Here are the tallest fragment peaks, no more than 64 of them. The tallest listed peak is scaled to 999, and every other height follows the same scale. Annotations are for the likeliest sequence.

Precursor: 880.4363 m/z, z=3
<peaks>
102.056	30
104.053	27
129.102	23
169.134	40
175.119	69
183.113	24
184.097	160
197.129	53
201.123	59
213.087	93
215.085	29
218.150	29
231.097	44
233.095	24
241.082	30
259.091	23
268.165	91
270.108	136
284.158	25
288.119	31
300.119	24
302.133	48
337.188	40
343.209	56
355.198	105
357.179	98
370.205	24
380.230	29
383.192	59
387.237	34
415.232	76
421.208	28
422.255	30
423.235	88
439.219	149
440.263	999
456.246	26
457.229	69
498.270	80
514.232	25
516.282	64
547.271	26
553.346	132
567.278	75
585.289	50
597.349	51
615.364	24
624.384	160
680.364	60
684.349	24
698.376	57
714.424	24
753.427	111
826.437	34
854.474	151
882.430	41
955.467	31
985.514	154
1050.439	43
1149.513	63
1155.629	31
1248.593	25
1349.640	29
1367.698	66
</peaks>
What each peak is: 175.12: y(1) +R, 343.21: y(3) +PA, 440.26: y(4) +P, 553.35: y(5) +L, 624.38: y(6) +A, 753.43: y(7) +E, 854.47: y(8) +T, 985.51: y(9) +M, 1155.63: y(11) +GI, 1367.70: y(13) +PD, 684.35: y(13)++, 457.23: b(3) +EVK[+100.0160], 585.29: b(4) +Q, 698.38: b(5) +L, 826.44: b(6) +Q, 955.47: b(7) +E, 422.26: y(4)-H2O, 423.24: y(4)-NH3, 439.22: b(3)-H2O, 567.28: b(4)-H2O, 680.36: b(5)-H2O, 102.06: a(1), 201.12: a(2), 213.09: internal PD, 215.09: internal MT-H2O, 231.10: internal ET, 233.10: internal MT, 241.08: internal EE-H2O, 259.09: internal EE, 270.11: internal PDG, 300.12: internal SPD, 302.13: internal TEA, 357.18: internal K[+100.0160]Q, 383.19: internal PDGI, 456.25: internal VK[+100.0160]Q, 514.23: internal PDGIM, 104.05: immonium M
Hits:
#1 EVK[+100.0160]QLQEETSPDGIMTEALPPAR: confident, 99%
PTMs: succinylation on K3; Elemental formula: C112H183N29O42S; Theoretical neutral mass: 2638.2796 Da; Share of listed intensity explained: 72%; Bond coverage: 15 of 22; Taxon: Mus musculus; Neutral mass: 2638.287 Da

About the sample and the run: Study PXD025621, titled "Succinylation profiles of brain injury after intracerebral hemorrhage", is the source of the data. Organism of origin: Mus musculus. Experimental condition: strain: C57BL/6; material: brain tissue; treatment: sham (saline injection); time: 3 days after surgery; extract: succinyllysine-enriched peptides. Proteins were cut into peptides with trypsin. Spectra from Q Exactive HF, fragmentation method HCD.